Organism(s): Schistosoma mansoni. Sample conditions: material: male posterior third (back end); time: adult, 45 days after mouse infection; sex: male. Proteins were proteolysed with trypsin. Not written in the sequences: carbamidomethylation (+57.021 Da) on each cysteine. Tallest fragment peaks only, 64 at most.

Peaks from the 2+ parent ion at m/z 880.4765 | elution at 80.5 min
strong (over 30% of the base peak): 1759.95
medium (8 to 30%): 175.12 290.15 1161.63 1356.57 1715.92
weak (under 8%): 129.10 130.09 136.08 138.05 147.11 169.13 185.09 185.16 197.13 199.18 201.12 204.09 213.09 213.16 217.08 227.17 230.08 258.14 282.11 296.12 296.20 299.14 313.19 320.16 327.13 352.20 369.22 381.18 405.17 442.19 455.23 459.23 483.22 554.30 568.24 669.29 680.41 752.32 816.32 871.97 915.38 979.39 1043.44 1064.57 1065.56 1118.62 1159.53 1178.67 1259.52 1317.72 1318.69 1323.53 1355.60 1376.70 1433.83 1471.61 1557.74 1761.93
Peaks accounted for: y1 +R 175.12; y3 +PP 369.22; y6 +PIT 680.41; y11 1178.67; y14 +VGV 1433.83; b2 +YY 327.13; b4 +VG 483.22; y3-NH3 352.20; y11-NH3 1161.63; y13-NH3 1317.72; a2 299.14; a4 455.23; precursor-NH3++ 871.97; precursor 1759.95; int. YVG 320.16; immonium Y 136.08
Match: YYVGVPTGSRPITPPR (0.90)
Theoretical neutral mass: 1758.9417 Da
Cleavages seen: 6 of 15
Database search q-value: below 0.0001
Protein's organism: Schistosoma mansoni
Neutral mass: 1758.938 Da
Order not shown by the fragments: V3-G4, P6-R10, P11-T13